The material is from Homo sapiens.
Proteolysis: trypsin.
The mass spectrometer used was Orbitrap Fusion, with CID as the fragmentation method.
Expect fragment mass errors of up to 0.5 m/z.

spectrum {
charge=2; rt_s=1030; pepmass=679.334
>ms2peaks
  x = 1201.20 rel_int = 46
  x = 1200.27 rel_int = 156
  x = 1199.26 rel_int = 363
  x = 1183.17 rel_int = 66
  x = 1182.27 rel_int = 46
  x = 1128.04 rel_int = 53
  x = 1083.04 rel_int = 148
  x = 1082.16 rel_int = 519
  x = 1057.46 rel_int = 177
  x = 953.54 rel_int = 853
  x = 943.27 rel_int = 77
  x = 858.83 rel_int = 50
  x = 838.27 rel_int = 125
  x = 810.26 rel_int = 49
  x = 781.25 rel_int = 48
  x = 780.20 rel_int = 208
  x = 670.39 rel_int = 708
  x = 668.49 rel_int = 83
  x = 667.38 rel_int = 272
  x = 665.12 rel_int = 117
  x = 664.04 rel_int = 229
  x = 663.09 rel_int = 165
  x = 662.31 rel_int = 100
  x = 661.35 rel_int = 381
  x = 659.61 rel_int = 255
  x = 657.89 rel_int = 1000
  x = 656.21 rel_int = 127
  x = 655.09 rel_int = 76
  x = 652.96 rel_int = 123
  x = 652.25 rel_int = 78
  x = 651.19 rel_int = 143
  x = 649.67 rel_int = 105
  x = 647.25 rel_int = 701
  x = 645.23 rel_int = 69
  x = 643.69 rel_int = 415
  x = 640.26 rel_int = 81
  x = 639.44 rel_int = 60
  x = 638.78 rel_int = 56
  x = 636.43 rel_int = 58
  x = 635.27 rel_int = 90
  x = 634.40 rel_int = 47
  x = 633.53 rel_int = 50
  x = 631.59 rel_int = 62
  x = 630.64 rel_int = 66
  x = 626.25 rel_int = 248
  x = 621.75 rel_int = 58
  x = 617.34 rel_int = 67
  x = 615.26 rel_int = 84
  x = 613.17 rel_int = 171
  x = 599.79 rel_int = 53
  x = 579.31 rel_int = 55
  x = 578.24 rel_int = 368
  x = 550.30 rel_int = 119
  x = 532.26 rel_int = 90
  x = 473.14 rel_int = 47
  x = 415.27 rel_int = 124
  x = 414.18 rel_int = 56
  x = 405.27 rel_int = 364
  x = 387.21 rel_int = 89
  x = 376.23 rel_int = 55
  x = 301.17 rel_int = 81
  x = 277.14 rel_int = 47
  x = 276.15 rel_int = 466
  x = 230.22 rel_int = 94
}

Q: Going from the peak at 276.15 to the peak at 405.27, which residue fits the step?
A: The match is glutamate (E): gap 129.12, residue mass 129.04.

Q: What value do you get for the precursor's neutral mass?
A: 1356.653 Da = 2 × (m/z − 1.00728).

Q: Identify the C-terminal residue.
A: R, arginine.

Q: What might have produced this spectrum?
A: [TMT6plex]-ANYPYDETR (prob. 99%)

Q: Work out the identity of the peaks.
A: y2 (276.15), b1 (301.17), a2 or y3-H2O (387.21), y3 (405.27), b2 (415.27), a3 (550.30), b3 (578.24), b3 iso1 (579.31), precursor-H2O^2 (670.39), y6 (780.20), y6 iso1 (781.25), b5 (838.27), y7 (943.27), b6 (953.54), y8 (1057.46)